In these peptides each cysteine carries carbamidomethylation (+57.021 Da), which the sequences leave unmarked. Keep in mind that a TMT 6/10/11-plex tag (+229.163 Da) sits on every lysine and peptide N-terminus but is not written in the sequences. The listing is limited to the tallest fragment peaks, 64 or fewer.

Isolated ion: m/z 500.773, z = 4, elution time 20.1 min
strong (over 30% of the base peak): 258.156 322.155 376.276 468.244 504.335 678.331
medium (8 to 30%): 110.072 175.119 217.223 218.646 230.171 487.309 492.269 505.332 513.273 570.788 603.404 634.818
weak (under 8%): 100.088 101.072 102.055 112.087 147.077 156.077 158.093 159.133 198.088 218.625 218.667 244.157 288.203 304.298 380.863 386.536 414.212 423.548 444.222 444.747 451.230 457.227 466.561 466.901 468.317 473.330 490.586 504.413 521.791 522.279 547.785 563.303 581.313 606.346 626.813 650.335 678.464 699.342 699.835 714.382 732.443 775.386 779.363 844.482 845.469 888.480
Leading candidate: RMEELHN[Deamidated]QEVQK (secure)
Matched intensity: 34% | Backbone bonds with an ion: 8 of 11 | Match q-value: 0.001
Explained peaks:
y1 376.276
y2 504.335
y3 603.404
y4 732.443
b4 775.386
b5 888.480
b5++ 444.747
b6++ 513.273
b7++ 570.788
b7+++ 380.863
b8++ 634.818
b8+++ 423.548
b9++ 699.342
b9+++ 466.561
y2-NH3 487.309
y2-NH3++ 244.157
y7-H2O++ 547.785
Q immonium 101.072
E immonium 102.055
H immonium 110.072
R-NH3 immonium 112.087
tag ion 230.171

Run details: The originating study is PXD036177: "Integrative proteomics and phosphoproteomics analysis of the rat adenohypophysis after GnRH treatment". The sample originates from Rattus norvegicus. Sample details: material: adenohypophysis; multiplexed conditions: negative control and GnRH (gonadorelin) treated. Proteins were subjected to digestion with trypsin. Acquisition: HCD on Q Exactive HF.